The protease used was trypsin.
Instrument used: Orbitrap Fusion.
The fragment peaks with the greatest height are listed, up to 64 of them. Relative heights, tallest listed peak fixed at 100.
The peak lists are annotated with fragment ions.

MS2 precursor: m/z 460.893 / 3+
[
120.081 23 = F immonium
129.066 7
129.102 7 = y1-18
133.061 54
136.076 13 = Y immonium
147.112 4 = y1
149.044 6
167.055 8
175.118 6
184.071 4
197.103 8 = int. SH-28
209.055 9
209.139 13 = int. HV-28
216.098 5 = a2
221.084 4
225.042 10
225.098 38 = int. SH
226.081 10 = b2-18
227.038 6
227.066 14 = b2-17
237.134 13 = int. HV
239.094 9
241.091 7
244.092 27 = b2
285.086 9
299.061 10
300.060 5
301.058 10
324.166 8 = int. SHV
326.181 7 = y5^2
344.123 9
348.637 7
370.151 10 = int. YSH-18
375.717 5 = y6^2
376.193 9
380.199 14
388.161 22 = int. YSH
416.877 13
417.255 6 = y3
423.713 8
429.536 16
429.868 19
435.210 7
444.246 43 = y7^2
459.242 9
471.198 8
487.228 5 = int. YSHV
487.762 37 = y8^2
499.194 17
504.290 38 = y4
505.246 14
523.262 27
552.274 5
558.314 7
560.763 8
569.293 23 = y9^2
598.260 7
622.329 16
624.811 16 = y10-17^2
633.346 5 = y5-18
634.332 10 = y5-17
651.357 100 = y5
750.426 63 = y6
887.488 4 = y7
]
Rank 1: DQYSHVFSNRK
How sure: very high, 99%
PTMs: none; Elemental formula: C60H89N19O19; Monoisotopic mass: 1379.6582 Da; Intensity explained: 60%; Bonds covered: 8 of 10; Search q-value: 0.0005; Order not fixed by the main ion series: D1-Q2, N9-R10